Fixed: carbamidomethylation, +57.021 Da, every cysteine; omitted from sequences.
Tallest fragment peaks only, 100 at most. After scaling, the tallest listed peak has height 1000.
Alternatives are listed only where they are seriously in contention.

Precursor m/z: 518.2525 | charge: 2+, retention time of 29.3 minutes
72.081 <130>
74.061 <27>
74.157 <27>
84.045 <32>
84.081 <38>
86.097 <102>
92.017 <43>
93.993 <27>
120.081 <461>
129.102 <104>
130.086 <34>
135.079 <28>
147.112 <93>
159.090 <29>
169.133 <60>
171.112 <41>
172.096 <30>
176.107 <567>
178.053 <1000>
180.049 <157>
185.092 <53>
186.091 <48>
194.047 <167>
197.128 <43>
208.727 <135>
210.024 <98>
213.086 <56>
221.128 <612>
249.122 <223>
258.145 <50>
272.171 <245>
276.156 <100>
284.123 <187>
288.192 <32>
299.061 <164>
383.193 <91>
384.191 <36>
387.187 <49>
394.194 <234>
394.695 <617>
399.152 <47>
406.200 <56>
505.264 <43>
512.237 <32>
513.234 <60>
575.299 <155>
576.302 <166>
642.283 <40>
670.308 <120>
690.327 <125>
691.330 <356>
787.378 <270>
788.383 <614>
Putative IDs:
- FTPDAVEEK, 99%
Mods: none | Elemental formula: C46H70N10O17 | Calculated monoisotopic mass: 1034.4920 Da | Cleavages seen: 5 of 8 | Source protein: DNA polymerase I (polA, A0A9R0P256) | Precursor neutral mass: 1034.490 Da | Residues whose order the peaks leave open: F1-T2, A5-E7
Annotated peaks: 72.08 is V immonium; 74.06 is T immonium; 84.05 is E-H2O immonium; 84.08 is K-NH3 immonium; 120.08 is F immonium; 129.10 is y1-H2O; 130.09 is y1-NH3; 147.11 is y1; 221.13 is a2; 249.12 is b2; 258.15 is y2-H2O; 276.16 is y2; 284.12 is internal-PDA; 383.19 is internal-PDAV; 387.19 is y3-H2O; 394.19 is y7++; 575.30 is y5; 690.33 is y6; 787.38 is y7

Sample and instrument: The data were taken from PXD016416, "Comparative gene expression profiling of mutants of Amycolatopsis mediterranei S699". Biological source: Amycolatopsis mediterranei S699. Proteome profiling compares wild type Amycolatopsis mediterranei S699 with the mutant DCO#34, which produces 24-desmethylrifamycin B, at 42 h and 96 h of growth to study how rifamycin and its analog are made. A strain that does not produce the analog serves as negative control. Sample conditions: material: cells. Proteolysis was carried out with trypsin. Instrument of acquisition: Q Exactive.